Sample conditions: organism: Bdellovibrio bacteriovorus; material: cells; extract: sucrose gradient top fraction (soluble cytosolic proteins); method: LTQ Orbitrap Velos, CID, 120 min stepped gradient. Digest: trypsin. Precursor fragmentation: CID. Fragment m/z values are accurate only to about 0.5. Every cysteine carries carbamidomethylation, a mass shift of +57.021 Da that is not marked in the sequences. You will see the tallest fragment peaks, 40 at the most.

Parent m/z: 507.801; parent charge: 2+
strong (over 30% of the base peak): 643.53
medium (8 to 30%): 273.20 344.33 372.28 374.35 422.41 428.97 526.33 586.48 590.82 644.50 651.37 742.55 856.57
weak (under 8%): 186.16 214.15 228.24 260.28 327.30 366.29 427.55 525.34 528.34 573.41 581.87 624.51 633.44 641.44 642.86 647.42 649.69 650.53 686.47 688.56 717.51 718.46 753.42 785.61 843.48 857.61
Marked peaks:
mz,ion
260.28,y2
273.20,b3
344.33,a4
372.28,b4
374.35,y3
428.97,y8 2+
528.34,b6
586.48,y5
624.51,b7-NH3
641.44,b7
643.53,y6
644.50,y6 13C
742.55,y7
856.57,y8
857.61,y8 13C
ID: SANVGVLNLK
Confidence: confident, 99%
Chemical formula: C44H79N13O14; Theoretical neutral mass: 1013.5869 Da; Explained intensity: 63%; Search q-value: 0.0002; Protein match: Serine aminopeptidase S33 domain-containing protein (B9G79_14105, A0A1Z3NB02); Organism: Bdellovibrio bacteriovorus; Measured neutral mass: 1013.587 Da; Order taken from the database: S1-A2, L9-K10